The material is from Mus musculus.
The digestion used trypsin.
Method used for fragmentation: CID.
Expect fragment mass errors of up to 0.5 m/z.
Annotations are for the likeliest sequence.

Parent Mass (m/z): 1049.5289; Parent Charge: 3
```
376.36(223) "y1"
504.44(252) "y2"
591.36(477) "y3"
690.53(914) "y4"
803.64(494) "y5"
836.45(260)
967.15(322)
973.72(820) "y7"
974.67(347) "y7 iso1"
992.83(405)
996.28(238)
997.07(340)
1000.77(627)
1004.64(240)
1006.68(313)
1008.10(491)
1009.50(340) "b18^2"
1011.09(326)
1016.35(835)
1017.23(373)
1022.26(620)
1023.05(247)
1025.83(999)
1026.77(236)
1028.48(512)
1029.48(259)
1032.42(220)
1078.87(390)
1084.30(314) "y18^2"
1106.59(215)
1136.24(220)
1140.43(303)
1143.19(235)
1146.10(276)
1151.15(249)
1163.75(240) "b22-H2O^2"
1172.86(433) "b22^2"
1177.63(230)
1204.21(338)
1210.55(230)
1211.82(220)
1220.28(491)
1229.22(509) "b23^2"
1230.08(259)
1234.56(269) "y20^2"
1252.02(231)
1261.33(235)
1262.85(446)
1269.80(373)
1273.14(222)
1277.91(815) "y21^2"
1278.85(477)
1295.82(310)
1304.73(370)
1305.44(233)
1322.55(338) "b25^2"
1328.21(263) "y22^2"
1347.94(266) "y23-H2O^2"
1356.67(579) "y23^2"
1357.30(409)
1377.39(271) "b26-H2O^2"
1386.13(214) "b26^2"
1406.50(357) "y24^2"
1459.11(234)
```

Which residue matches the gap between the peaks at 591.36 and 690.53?
The gap equals 99.17 and corresponds to valine (V), which has a residue mass of 99.07.

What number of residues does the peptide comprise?
27 residues.

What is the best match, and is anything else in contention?
TAYVGTSNWSEDYFSHTAGVGLIVSQK(tmt), confident

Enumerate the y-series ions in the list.
y1, y2, y3, y4, y5, y7, y18, y20, y21, y22, y23 and y24.